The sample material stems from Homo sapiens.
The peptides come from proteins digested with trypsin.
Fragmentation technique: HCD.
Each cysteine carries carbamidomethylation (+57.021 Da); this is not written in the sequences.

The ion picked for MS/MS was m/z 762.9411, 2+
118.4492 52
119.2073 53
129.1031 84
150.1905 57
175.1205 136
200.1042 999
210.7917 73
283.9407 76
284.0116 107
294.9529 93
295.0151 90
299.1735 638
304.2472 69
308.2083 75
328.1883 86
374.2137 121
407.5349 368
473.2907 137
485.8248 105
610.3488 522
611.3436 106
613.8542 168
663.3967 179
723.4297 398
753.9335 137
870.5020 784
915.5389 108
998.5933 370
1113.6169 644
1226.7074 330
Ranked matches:
#1 AQVLDKFIHVAQR 99%
Modified residues: none | Matched intensity: 80% | Bond coverage: 10 of 12 | Protein: RAS guanyl-releasing protein 4 (RASGRP4, Q8TDF6) | Location: 268-280 | Taxon: Homo sapiens
Peak annotations: 175.1205: y1 | 200.1042: b2 | 299.1735: b3 | 328.1883: b6^2 | 374.2137: y3 | 473.2907: y4 | 610.3488: y5 | 613.8542: y10^2 | 663.3967: y11^2 | 723.4297: y6 | 753.9335: parent-18^2 | 870.5020: y7 | 915.5389: b8 | 998.5933: y8 | 1113.6169: y9 | 1226.7074: y10